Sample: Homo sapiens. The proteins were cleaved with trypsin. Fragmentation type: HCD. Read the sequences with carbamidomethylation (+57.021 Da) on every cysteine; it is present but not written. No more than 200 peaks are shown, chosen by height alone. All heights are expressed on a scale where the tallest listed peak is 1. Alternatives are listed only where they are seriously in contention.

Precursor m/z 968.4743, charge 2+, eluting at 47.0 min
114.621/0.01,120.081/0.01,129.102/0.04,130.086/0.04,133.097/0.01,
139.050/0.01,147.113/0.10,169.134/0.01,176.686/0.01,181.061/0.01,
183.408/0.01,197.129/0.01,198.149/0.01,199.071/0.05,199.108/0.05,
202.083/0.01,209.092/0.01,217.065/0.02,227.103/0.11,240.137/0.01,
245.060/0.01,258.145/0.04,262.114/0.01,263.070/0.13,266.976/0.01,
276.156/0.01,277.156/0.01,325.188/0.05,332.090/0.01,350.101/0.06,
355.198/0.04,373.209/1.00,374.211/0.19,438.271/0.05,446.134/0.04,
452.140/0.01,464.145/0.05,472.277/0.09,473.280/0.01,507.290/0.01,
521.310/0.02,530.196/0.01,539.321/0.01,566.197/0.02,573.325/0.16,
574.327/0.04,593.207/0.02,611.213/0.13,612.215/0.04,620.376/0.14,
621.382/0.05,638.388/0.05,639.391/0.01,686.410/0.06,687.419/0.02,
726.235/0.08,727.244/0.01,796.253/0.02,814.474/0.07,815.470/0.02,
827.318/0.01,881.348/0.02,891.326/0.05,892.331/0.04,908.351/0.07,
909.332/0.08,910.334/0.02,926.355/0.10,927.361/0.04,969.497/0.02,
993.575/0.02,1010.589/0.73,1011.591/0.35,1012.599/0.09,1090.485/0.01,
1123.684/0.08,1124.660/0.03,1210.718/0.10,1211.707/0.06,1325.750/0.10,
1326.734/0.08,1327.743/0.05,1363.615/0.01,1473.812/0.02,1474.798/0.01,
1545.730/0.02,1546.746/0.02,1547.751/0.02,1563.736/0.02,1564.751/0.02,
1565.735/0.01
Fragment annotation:
| m/z | ion |
|---|---|
| 147.113 | y(1) |
| 276.156 | y(2) |
| 373.209 | y(3) |
| 472.277 | y(4) |
| 573.325 | y(5) |
| 686.410 | y(6) |
| 814.474 | y(7) |
| 1010.589 | y(9) |
| 263.070 | b(2) |
| 350.101 | b(3) |
| 464.145 | b(4) |
| 611.213 | b(5) |
| 726.235 | b(6) |
| 926.355 | b(8) |
| 1363.615 | b(12) |
| 1563.736 | b(14) |
| 129.102 | y(1)-H2O |
| 130.086 | y(1)-NH3 |
| 258.145 | y(2)-H2O |
| 355.198 | y(3)-H2O |
| 199.071 | b(2)-CH4SO |
| 245.060 | b(2)-H2O |
| 332.090 | b(3)-H2O |
| 446.134 | b(4)-H2O |
| 593.207 | b(5)-H2O |
| 796.253 | b(7)-NH3 |
| 908.351 | b(8)-H2O |
| 909.332 | b(8)-NH3 |
| 1545.730 | b(14)-H2O |
| 169.134 | int PV-CO |
| 197.129 | int PV |
| 199.108 | int PE-CO |
| 202.083 | int SN |
| 209.092 | int PE-H2O |
| 227.103 | int PE |
| 325.188 | int PVQ |
| 438.271 | int LPVQ |
| 539.321 | int PVQIT |
| 638.388 | int PVQITV |
| 120.081 | immonium F |
| 374.211 | y(3) M+1 |
| 473.280 | y(4) M+1 |
| 574.327 | y(5) M+1 |
| 612.215 | b(5) M+1 |
| 639.391 | int PVQITV M+1 |
| 687.419 | y(6) M+1 |
| 727.244 | b(6) M+1 |
| 815.470 | y(7) M+1 |
| 910.334 | b(8)-NH3 M+1 |
| 927.361 | b(8) M+1 |
| 1011.591 | y(9) M+1 |
| 1012.599 | y(9) M+2 |
| 1546.746 | b(14)-H2O M+1 |
| 1547.751 | b(14)-H2O M+2 |
| 1564.751 | b(14) M+1 |
Best hit: M(+15.99)DSNFDSLPVQITVPEK [firm]
Mods: oxidation on M1 | Cleavages seen: 13 of 16 | Source protein: Disintegrin and metalloproteinase domain-containing protein 2 (ADAM2, Q99965) | Location: 16-32 | Organism: Homo sapiens | Order not fixed by the main ion series: M1-D2, S7-L8, P9-V10